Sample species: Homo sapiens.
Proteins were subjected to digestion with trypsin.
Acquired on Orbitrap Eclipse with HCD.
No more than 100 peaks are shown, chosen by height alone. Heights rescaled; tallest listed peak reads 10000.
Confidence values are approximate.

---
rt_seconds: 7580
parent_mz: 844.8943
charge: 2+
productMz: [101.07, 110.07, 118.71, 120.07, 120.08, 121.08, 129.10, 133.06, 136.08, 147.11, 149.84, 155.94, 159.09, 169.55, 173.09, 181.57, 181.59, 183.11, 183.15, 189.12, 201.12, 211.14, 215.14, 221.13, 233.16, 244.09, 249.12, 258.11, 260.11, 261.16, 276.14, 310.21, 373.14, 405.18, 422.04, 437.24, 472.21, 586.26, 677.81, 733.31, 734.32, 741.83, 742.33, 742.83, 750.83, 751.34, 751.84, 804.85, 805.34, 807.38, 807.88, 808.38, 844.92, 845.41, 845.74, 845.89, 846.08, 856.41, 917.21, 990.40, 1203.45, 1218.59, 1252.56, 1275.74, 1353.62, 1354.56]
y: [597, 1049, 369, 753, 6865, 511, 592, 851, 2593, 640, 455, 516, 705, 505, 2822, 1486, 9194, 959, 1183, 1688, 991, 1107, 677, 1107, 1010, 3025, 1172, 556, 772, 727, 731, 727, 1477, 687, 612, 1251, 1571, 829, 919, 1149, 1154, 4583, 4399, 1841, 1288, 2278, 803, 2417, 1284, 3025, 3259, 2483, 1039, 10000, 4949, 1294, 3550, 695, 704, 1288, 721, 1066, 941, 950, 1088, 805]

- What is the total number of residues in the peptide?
  14 residues.

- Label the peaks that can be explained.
  189.12 → y2 +LG
437.24 → y4 +TF
244.09 → b2 +DQ
373.14 → b3 +E
472.21 → b4 +V
586.26 → b5 +N
733.31 → b6 +F
990.40 → b8 +QE
1252.56 → b10 +YV
1353.62 → b11 +T
405.18 → int. FQE
101.07 → Imm-Q
120.08 → Imm-F
136.08 → Imm-Y
121.08 → Imm-F 13C

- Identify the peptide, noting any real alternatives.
  DQEVNFQEYVTFLG
Estimated confidence: 99%

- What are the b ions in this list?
  b2, b3, b4, b5, b6, b8, b10 and b11.